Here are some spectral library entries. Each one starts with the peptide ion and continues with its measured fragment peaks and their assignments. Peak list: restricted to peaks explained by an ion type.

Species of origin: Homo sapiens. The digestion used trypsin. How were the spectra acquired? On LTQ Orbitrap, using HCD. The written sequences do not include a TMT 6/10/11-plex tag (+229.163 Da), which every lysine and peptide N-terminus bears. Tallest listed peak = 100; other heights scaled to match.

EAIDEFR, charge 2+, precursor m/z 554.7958
112.0870 18 imm R-NH3
120.0810 46 imm F
157.1088 4 y1-H2O
158.0926 29 y1-NH3
175.1191 76 y1
230.1705 100 cleaved tag
300.1573 3 AID internal
305.1612 15 y2-NH3
322.1877 44 y2
331.2184 12 a1
359.2127 21 b1
402.2562 6 a2
430.2509 22 b2
434.2049 4 y3-NH3
451.2312 28 y3
515.3401 5 a3
543.3364 15 b3
549.2300 4 y4-NH3
566.2570 5 y4
658.3621 54 b4
750.3796 11 y6
759.4108 9 a5
787.4023 12 b5
Est. probability: 0.99

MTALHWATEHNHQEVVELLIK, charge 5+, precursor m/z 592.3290
110.0714 69 imm H
159.0920 14 imm W
199.1808 9 LL-CO internal
227.1761 3 LL internal
229.1185 4 EV internal
230.1707 28 cleaved tag
245.1844 3 y2++
258.1090 4 QE internal
266.1255 3 HQ internal
376.2765 100 y1
392.2238 30 b5++
485.2632 12 b6++
489.3608 92 y2
507.9199 3 b11+++
520.7823 11 b7++
533.2968 13 b3
553.6091 9 b12+++
562.3003 4 b8-H2O++
571.3054 3 b8++
596.2945 27 b13+++
602.4451 19 y3
626.8221 3 b9-H2O++
635.8311 4 b9++
639.3085 70 b14+++
646.3809 49 b4
672.3309 17 b15+++
704.3563 9 b10++
715.5266 4 y4
755.4455 3 a5
761.3782 14 b11++
783.4406 16 b5
829.9080 16 b12++
893.9382 4 b13++
894.4424 5 b13++ iso1
958.4587 10 b14++
969.5175 3 b6
1007.9939 5 b15++
Est. probability: 0.99

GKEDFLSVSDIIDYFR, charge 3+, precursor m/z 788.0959
112.0869 3 imm R-NH3
120.0809 13 imm F
136.0759 15 imm Y
157.1081 2 y1-H2O
158.0926 5 y1-NH3
159.1128 4 SV-CO internal
175.1191 29 y1
187.1080 3 SV internal
201.1241 2 LS internal
203.0666 2 SD internal
229.1189 4 DI internal
230.1706 17 cleaved tag
251.1034 2 DY-CO internal
279.0977 2 DY internal
283.1447 5 YF-CO internal
287.1915 2 b1
305.1613 9 y2-NH3
311.1376 2 YF internal
316.1506 4 SDI internal
322.1868 4 y2
342.2028 3 DII internal
387.2498 5 b3++
389.1678 2 SVSD internal
444.7637 100 b4++
457.2269 2 DIID internal
468.2243 4 y3-NH3
485.2513 51 y3
518.2983 21 b5++
574.8406 16 b6++
583.2515 3 y4-NH3
600.2775 6 y4
609.3504 13 b7-H2O++
618.3558 20 b7++
667.8900 4 b8++
702.3996 2 b9-H2O++
711.4081 3 b9++
713.3651 5 y5
759.9176 4 b10-H2O++
768.9200 36 b10++
825.4588 3 b11++
826.4465 20 y6
888.5172 7 b4
939.5168 4 b13++
941.4749 4 y7
1028.5040 12 y8
1035.5897 3 b5
1120.6814 2 a6
1127.5728 4 y9
1148.6676 2 b6
1214.6061 12 y10
1327.6875 2 y11
1328.6946 2 y11 iso1
1474.7571 7 y12
1475.7628 8 y12 iso1
1536.8356 2 b10
1589.7836 2 y13
Est. probability: 0.99

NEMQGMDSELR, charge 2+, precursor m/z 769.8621
112.0871 10 imm R-NH3
158.0924 20 y1-NH3
175.1191 77 y1
189.0696 3 GM internal
189.0871 3 SE-CO internal
203.0660 3 DS internal
217.0824 9 SE internal
230.1705 100 cleaved tag
271.1768 18 y2-NH3
288.2034 64 y2
304.0978 3 GMD internal
314.0986 5 DSE-H2O internal
316.2190 9 a1
317.1282 6 MQG internal
332.1087 4 DSE internal
344.2135 26 b1
417.2471 4 y3
432.1551 5 QGMD internal
445.2611 22 a2
473.2562 41 b2
504.2785 60 y4
576.3049 5 a3
602.2806 6 y5-NH3
604.2973 29 b3
619.3045 5 y5
704.3607 7 a4
732.3564 25 b4
760.8617 3 precursor-H2O++
761.3492 6 precursor-NH3++
772.3476 6 b5-NH3
789.3758 25 b5
807.3684 12 y7
892.4246 5 a6
917.4156 3 y8-H2O
920.4202 6 b6
935.4253 7 y8
1018.4191 6 b7-NH3
1035.4437 29 b7
1066.4633 19 y9
1104.4629 5 b8-H2O
1122.4779 9 b8
1177.5026 3 y10-H2O
1195.5182 6 y10
1223.5222 9 a9
1251.5231 11 b9
Est. probability: 0.99

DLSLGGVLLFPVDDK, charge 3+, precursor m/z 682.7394
120.0809 40 imm F
169.1337 31 PV-CO internal
197.1287 8 PV internal
199.1808 4 LL-CO internal
217.1337 3 FP-CO internal
227.1758 2 LL internal
230.1706 28 cleaved tag
245.1289 3 FP internal
312.1555 3 PVD internal
345.1974 7 b1
358.2134 10 LFP internal
376.2763 41 y1
401.7298 11 y5++
427.1827 2 PVDD internal
430.2869 3 a2
458.2811 7 b2
475.2637 2 y6++
491.3034 28 y2
517.3189 1 a3
527.3024 4 b3-H2O
545.3141 17 b3
588.3203 2 y3-H2O
606.3305 46 y3
630.4024 4 a4
640.3882 4 b4-H2O
658.3978 12 b4
705.3989 22 y4
715.4223 12 b5
744.4479 4 a6
754.4290 2 b6-H2O
772.4411 100 b6
784.4398 3 y5-H2O
802.4517 63 y5
843.5146 24 a7
853.4985 1 b7-H2O
871.5098 85 b7
949.5198 9 y6
956.5956 3 a8
984.5942 38 b8
1062.6034 2 y7
1069.6813 1 a9
1097.6785 7 b9
Est. probability: 0.90

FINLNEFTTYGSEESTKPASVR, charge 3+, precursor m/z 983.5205
112.0869 4 imm R-NH3
120.0809 50 imm F
136.0759 31 imm Y
158.0928 4 y1-NH3
175.1191 36 y1
200.1396 6 IN-CO internal
228.1346 18 IN internal
230.1705 100 cleaved tag
244.0930 12 NE internal
249.1248 4 FT internal
274.1881 4 y2
349.2441 23 a1
357.1776 4 LNE internal
361.2200 7 y3
377.2391 60 b1
391.1629 4 NEF internal
462.3273 11 a2
490.3241 30 b2
512.2835 6 y5-NH3
529.3099 34 y5
537.8279 16 y8++
576.3734 3 a3
602.3474 7 y9++
604.3667 58 b3
675.3904 3 ESTK internal
689.4557 11 a4
710.3874 5 y11++
717.4507 35 b4
738.8984 6 y12++
803.4962 4 a5
820.4306 8 y13++
831.4922 26 b5
869.5446 4 y6-NH3
870.9516 6 y14++
886.5671 6 y6
921.4783 6 y15++
932.5441 9 a6
943.5104 3 b6-NH3
960.5359 43 b6
977.8453 5 precursor-NH3+++
987.6122 5 y7
995.0087 4 y16++
1057.6239 3 y8-NH3
1074.6478 11 y8
1079.6074 3 a7
1107.6000 14 b7
1190.6422 3 b8-H2O
1208.6512 7 b8
1291.6891 7 b9-H2O
1309.6951 3 b9
1332.7360 7 y10
1387.7059 6 b21++
1402.7368 4 y11-NH3
1419.7635 7 y11
1476.7889 27 y12
1639.8468 9 y13
1740.9056 8 y14
1841.9523 7 y15
1989.0243 3 y16
Est. probability: 0.99